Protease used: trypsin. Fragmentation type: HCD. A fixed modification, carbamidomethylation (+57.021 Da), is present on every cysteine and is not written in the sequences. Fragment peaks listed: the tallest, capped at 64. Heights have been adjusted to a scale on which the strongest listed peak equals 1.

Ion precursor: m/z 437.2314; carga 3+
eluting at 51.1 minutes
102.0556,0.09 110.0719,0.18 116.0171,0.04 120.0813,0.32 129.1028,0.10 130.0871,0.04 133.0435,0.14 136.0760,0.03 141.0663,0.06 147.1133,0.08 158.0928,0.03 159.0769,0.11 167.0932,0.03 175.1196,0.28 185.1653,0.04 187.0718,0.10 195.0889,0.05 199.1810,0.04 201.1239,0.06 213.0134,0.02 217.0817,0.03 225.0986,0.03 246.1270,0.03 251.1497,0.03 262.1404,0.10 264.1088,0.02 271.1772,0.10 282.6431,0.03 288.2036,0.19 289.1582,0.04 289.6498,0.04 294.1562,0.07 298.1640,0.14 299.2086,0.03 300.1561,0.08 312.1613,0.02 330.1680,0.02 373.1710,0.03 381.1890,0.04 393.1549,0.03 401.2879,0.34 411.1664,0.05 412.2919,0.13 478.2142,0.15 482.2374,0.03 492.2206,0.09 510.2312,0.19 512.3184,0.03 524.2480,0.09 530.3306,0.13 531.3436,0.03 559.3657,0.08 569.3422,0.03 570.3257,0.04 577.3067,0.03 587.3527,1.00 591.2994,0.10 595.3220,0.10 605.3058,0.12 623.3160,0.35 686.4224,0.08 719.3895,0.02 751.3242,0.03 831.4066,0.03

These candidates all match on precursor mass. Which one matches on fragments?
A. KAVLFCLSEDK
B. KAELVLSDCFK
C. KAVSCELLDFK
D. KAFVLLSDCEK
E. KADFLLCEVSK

A fits best. The b and y ions that match come to 9 for A, 2 for B, 3 for C, 5 for D and 2 for E.

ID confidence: 99%
Peaks accounted for: 147.1133 -> y1, 262.1404 -> y2, 478.2142 -> y4, 591.2994 -> y5, 751.3242 -> y6, 299.2086 -> b3, 412.2919 -> b4, 559.3657 -> b5, 719.3895 -> b6, 129.1028 -> y1-18, 130.0871 -> y1-17, 373.1710 -> y3-18, 271.1772 -> b5-18^2, 102.0556 -> Imm-E, 120.0813 -> Imm-F, 133.0435 -> Imm-C(cam)